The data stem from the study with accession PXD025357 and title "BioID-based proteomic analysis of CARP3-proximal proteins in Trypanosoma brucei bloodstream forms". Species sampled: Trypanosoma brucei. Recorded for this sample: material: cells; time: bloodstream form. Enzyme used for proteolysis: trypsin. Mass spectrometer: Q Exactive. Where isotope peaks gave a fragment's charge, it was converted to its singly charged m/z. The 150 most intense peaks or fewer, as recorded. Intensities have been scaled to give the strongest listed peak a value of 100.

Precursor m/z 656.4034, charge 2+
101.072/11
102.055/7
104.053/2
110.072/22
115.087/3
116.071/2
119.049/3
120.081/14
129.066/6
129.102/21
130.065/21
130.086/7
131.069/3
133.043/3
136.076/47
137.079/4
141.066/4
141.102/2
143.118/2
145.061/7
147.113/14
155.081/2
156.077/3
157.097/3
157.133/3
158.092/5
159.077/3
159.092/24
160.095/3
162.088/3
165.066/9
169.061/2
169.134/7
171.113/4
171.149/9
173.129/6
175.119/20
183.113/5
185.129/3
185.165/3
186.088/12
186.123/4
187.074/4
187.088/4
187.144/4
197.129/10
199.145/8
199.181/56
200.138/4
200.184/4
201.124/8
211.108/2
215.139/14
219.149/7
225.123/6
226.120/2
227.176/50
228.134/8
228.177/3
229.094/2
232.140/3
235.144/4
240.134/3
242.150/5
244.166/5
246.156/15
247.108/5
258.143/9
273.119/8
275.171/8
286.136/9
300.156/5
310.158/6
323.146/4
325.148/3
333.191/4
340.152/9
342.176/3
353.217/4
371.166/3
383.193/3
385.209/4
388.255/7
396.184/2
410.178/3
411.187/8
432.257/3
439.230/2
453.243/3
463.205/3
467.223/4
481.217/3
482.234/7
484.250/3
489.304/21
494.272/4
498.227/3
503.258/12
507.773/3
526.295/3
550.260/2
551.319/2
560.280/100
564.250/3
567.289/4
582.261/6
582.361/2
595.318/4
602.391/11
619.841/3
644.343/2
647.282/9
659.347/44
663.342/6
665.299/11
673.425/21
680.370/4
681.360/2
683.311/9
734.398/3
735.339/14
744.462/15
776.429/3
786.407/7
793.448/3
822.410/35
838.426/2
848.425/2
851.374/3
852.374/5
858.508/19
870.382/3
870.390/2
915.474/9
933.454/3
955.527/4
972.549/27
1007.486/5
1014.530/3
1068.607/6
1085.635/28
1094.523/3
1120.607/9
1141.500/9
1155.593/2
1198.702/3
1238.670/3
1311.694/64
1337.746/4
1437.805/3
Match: ILLNNAALTIQK
Reliability: high, 99%
Modifications: none; Molecular formula: C59H106N16O17; Precursor error: +0.0 ppm; Bond coverage: 10 of 11
What each peak is: a2+ at 199.181 | b2+ at 227.176 | y10+ at 1085.635 | y9+ at 972.549 | y6+ at 673.425 | y4+ at 489.304 | y1-H2O+ at 129.102 | y8+ at 858.508 | y7+ at 744.462 | y1+ at 147.113 | imm(Q) at 101.072 | y5+ at 602.391 | y2-NH3+ at 258.143 | y2+ at 275.171 | y1-NH3+ at 130.086 | y3+ at 388.255 | y10-NH3+ at 1068.607 | a2+ isotope at 200.184 | y9-NH3+ at 955.527 | internal NNAA at 371.166 | internal LNN at 342.176 | b2+ isotope at 228.177 | b5-NH3+ at 551.319